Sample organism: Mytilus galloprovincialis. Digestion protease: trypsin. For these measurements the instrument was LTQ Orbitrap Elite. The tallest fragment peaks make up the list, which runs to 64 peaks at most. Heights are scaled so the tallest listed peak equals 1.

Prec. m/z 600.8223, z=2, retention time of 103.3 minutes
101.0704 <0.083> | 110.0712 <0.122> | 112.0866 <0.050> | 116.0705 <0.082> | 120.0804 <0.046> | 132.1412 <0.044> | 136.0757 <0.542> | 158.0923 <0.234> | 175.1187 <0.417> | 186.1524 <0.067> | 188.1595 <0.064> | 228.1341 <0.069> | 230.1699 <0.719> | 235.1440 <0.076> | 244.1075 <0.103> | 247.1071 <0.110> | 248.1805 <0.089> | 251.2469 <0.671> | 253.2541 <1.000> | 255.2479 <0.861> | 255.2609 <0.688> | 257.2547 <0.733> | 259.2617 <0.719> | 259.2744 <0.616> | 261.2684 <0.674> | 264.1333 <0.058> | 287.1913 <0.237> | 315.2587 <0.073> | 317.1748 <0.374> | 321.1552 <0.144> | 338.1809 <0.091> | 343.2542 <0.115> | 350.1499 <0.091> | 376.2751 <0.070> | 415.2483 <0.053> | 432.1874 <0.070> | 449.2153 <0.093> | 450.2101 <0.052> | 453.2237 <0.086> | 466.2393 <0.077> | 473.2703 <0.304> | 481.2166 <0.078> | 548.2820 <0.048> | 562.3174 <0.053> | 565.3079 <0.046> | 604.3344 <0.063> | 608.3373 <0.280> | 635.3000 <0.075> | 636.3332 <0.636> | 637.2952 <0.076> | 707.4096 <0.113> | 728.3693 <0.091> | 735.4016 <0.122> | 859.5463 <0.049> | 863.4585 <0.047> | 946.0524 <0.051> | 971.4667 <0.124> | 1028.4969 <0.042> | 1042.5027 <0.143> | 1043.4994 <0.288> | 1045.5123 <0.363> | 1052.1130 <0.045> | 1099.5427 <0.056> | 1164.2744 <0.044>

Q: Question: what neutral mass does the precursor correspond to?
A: 1199.630 Da; that is (m/z − 1.00728) times 2.

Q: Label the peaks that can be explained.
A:
y1+	175.1187
y2+	338.1809
y3+	466.2393
y4+	565.3079
y5+	728.3693
b1+	287.1913
b2+	473.2703
b3+	636.3332
b4+	735.4016
b5+	863.4585
y1-NH3+	158.0923
y2-NH3+	321.1552
y3-NH3+	449.2153
y4-NH3+	548.2820
a3+	608.3373
a4+	707.4096
Imm-Q	101.0704
Imm-R-NH3	112.0866
Imm-Y	136.0757
tag ion	230.1699

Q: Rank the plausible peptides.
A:
* [+229.1629]-GWYVQYR (prob. 0.99)

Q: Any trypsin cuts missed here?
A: It has none.

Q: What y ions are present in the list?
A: y1, y2, y3, y4 and y5.